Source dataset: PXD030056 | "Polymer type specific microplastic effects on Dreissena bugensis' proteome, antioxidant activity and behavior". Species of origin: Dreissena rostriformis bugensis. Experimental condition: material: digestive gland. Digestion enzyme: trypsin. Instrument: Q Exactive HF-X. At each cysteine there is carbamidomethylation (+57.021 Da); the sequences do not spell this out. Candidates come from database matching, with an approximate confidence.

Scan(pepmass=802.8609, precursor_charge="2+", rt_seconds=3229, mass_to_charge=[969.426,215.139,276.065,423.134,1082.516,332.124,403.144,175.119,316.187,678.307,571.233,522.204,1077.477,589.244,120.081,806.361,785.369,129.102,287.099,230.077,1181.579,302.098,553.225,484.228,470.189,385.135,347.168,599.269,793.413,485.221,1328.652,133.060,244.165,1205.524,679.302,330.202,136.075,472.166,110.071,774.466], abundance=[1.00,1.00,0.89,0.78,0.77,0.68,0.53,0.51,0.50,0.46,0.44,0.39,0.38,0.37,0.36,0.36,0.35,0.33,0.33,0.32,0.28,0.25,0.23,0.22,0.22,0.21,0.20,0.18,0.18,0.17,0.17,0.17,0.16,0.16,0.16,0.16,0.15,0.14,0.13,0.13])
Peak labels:
y(1)	175.119
y(3)	347.168
y(4)	484.228
y(6)	678.307
y(7)	806.361
y(8)	969.426
y(8)++	485.221
y(9)	1082.516
y(10)	1181.579
y(11)	1328.652
b(2)	276.065
b(3)	423.134
b(4)	522.204
H immonium	110.071
F immonium	120.081
Y immonium	136.075
Proposed sequence: DCFVIYQGHHGDR as its M+1 isotope
Confidence in the match: 0.90
Alternative assignments: nothing close
Modified residues: only the fixed ones; Explained intensity: 48%; Backbone bonds with an ion: 9 of 12; Neutral mass: 1603.707 Da (M+1 peak); Order not fixed by the main ion series: D1-C2, G8-H9, G11-D12